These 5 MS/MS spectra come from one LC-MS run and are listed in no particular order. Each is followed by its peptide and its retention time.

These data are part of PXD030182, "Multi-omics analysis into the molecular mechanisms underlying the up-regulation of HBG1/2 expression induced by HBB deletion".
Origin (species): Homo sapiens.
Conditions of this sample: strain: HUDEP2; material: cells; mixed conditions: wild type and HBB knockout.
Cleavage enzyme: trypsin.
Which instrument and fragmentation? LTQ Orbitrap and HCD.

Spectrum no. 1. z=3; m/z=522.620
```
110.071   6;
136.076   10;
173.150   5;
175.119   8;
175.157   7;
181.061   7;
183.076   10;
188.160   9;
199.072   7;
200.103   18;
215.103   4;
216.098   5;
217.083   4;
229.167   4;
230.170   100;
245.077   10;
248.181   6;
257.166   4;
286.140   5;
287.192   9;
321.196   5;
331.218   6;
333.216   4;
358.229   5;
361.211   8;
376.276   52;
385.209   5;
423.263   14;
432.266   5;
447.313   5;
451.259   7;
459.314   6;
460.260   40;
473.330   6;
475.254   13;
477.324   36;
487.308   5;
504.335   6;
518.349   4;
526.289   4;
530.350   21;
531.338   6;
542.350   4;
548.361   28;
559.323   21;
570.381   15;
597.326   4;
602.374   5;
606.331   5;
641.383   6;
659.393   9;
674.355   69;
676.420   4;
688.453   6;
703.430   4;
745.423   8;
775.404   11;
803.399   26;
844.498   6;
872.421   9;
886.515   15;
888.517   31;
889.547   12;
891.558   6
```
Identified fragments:
  376.28 y1
  477.32 y2
  548.36 y3
  676.42 y4
  331.22 b1
  460.26 b2
  674.36 b4
  803.40 b5
  459.31 y2-H2O
  530.35 y3-H2O
  659.39 y4-NH3
  872.42 b6-H2O
  432.27 a2
  531.34 a3
  775.40 a5
  199.07 internal-ES-H2O
  200.10 internal-QA
  215.10 internal-VD
  216.10 internal-SQ
  217.08 internal-ES
  245.08 internal-DE
  230.17 tag ion
Assignment: (+229.16)-TEVDESQATK(+229.16) - 99%
RT (min): 37.7

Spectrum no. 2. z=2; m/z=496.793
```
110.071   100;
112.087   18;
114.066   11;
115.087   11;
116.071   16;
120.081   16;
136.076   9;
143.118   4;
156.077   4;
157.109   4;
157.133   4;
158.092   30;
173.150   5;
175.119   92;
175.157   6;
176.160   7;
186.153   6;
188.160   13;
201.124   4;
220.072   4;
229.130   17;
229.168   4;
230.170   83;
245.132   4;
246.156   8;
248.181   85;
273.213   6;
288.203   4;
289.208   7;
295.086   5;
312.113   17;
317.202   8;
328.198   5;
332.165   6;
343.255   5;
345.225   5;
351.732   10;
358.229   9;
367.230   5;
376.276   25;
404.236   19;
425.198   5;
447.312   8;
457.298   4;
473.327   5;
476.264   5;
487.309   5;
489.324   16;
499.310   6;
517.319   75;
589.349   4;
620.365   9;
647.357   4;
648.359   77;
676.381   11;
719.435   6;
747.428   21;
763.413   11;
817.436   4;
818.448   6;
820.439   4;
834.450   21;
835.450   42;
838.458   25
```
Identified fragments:
  175.12 y1
  246.16 y2
  345.23 y3
  476.26 y4
  589.35 y5
  676.38 y6
  317.20 b1
  404.24 b2
  517.32 b3
  648.36 b4
  747.43 b5
  157.11 y1-H2O
  158.09 y1-NH3
  229.13 y2-NH3
  328.20 y3-NH3
  499.31 b3-H2O
  289.21 a1
  489.32 a3
  620.37 a4
  719.44 a5
  332.17 internal-SLM
  112.09 imm. R-NH3
  230.17 tag ion
Assignment: (+229.16)-SSLMVAR - 99%
RT (min): 46.4

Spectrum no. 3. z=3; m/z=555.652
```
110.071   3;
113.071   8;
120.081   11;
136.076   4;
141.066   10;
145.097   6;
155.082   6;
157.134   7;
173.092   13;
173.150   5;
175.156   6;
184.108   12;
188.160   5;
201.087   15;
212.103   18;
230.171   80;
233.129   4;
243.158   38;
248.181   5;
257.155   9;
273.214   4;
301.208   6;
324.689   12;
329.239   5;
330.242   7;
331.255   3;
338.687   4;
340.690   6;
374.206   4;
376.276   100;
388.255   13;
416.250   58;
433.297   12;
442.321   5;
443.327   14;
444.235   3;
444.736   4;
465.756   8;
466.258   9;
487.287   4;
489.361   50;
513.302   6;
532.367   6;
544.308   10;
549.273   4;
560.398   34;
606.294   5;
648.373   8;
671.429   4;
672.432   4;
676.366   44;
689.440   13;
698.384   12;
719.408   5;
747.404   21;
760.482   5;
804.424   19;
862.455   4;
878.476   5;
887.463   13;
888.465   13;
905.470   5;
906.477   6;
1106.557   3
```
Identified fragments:
  376.28 y1
  489.36 y2
  560.40 y3
  689.44 y4
  760.48 y5
  416.25 b1
  513.30 b2
  676.37 b3
  747.40 b4
  804.42 b5
  905.47 b6
  671.43 y4-H2O
  887.46 b6-H2O
  388.26 a1
  648.37 a3
  719.41 a4
  145.10 internal-TA-CO
  155.08 internal-TA-H2O
  173.09 internal-TA
  201.09 internal-AE
  136.08 imm. Y
  230.17 tag ion
  888.47 b6-H2O M+1
Assignment: (+229.16)-WPYAGTAEAIK(+229.16) - 99%
RT (min): 87.0

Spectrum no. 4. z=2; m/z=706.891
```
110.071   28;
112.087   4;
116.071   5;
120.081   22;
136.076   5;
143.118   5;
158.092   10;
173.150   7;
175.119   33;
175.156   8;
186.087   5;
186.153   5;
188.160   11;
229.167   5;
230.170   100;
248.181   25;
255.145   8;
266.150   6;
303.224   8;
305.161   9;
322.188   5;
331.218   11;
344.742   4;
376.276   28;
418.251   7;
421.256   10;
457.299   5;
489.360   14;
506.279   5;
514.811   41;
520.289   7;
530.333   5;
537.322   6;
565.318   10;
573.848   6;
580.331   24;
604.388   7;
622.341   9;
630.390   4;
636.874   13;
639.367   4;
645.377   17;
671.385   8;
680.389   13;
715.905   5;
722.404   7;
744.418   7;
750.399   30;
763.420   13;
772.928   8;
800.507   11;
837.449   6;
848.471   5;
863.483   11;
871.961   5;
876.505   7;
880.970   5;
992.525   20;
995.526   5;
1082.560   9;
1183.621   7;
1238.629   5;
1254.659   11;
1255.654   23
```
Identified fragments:
  175.12 y1
  322.19 y2
  421.26 y3
  848.47 y7
  995.53 y8
  1082.56 y9
  331.22 b1
  418.25 b2
  565.32 b3
  622.34 b4
  750.40 b5
  863.48 b6
  992.53 b7
  158.09 y1-NH3
  305.16 y2-NH3
  645.38 y5-H2O
  303.22 a1
  537.32 a3
  722.40 a5
  112.09 imm. R-NH3
  120.08 imm. F
  230.17 tag ion
Assignment: (+229.16)-TSFGQLEVFR - 99%
RT (min): 91.1

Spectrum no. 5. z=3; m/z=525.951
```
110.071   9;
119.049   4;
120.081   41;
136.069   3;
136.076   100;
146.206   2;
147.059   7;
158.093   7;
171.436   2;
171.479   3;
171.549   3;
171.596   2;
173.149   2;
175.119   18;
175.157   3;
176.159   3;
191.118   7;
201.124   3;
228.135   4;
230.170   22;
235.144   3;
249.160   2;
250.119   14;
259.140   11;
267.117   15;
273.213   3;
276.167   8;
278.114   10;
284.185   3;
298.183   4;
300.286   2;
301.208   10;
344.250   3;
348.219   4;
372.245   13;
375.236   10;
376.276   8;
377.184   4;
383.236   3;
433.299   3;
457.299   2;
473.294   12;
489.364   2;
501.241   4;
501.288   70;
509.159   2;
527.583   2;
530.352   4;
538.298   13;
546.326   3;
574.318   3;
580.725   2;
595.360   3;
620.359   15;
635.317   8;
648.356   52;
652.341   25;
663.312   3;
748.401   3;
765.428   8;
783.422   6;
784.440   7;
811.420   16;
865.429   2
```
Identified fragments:
  175.12 y1
  276.17 y2
  375.24 y3
  538.30 y4
  652.34 y5
  765.43 y6
  301.21 b1
  372.25 b2
  501.29 b3
  648.36 b4
  811.42 b5
  158.09 y1-NH3
  259.14 y2-NH3
  635.32 y5-NH3
  748.40 y6-NH3
  273.21 a1
  344.25 a2
  473.29 a3
  620.36 a4
  783.42 a5
  201.12 internal-VT
  228.14 internal-IN
  250.12 internal-NY-CO
  278.11 internal-NY
  377.18 internal-NYV
  120.08 imm. F
  136.08 imm. Y
  230.17 tag ion
Assignment: (+229.16)-AAEFYINYVTR - 99%
RT (min): 93.0